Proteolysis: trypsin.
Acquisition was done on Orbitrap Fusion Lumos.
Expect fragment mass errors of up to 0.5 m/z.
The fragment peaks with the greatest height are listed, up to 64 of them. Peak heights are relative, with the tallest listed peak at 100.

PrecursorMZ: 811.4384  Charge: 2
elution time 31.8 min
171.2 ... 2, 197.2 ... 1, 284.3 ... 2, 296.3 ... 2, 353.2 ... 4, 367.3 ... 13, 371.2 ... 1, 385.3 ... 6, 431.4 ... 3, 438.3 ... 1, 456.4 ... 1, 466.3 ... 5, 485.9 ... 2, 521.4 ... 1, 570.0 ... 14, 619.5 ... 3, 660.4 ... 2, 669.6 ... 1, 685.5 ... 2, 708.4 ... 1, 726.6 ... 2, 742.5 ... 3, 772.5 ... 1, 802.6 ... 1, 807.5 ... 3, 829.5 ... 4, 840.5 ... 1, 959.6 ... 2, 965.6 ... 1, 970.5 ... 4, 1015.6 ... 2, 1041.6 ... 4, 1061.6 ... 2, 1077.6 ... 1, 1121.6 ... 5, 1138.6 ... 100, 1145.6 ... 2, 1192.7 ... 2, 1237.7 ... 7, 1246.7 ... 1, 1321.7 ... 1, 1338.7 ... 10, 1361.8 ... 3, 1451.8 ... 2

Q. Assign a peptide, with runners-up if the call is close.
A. AVITVPAYFNDKQR
Reliability: 99%
Other contenders: none close

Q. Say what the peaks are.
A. 431.4: y3; 660.4: y5; 807.5: y6; 970.5: y7; 1041.6: y8; 1138.6: y9; 570.0: y9 2+; 1237.7: y10; 619.5: y10 2+; 1338.7: y11; 1451.8: y12; 171.2: b2; 284.3: b3; 385.3: b4; 1121.6: y9-NH3; 367.3: b4-H2O; 466.3: b5-H2O

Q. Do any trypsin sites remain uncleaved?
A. 1, on the C-terminal side of K12.

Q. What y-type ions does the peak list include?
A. y3, y5, y6, y7, y8, y9, y10, y11 and y12.

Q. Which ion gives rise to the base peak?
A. The identity of the m/z 1138.6 peak is y9: the last 9 residues (PAYFNDKQR), charge 1+.